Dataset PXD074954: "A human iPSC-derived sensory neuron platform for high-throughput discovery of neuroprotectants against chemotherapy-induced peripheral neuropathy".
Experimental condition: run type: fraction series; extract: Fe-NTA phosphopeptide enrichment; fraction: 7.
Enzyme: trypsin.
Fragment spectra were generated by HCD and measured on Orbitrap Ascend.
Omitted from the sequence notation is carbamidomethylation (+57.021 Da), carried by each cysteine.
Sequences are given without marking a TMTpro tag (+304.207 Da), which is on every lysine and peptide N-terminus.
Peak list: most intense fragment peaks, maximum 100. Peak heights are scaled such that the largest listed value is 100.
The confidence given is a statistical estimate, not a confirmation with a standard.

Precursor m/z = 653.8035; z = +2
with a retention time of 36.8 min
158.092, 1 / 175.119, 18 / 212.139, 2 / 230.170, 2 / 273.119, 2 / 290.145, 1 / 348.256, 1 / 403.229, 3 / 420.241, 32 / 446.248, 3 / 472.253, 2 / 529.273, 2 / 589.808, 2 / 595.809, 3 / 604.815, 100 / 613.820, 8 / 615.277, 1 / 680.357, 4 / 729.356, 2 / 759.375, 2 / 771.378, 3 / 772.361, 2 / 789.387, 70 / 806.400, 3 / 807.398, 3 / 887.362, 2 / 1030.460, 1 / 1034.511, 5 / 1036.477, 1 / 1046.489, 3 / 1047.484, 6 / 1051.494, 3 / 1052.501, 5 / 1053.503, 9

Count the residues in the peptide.
8 residues.

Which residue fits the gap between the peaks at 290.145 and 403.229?
The gap is 113.084, which matches leucine or isoleucine (L/I), residue mass 113.084.

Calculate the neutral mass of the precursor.
From (m/z − 1.00728) × 2 we get 1305.592 Da.

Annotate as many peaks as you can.
ion	m/z
y1+ +R	175.12
y2+ +D	290.15
y3+ +L	403.23
y7+	887.36
b1+ +D	420.24
b3+ +PY	680.36
y1-NH3+	158.09
y2-NH3+	273.12
y4-H3PO4+	472.25
y5-H3PO4+	529.27
y7-H3PO4+	789.39
b5-H3PO4+	806.40
b7-H3PO4+	1034.51
prec-H3PO4++	604.82

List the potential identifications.
#1 DPYGS(+79.97)LDR (0.99)

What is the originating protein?
MARVEL domain-containing protein 2 (MARVELD2, Q8N4S9), residues 157 to 164.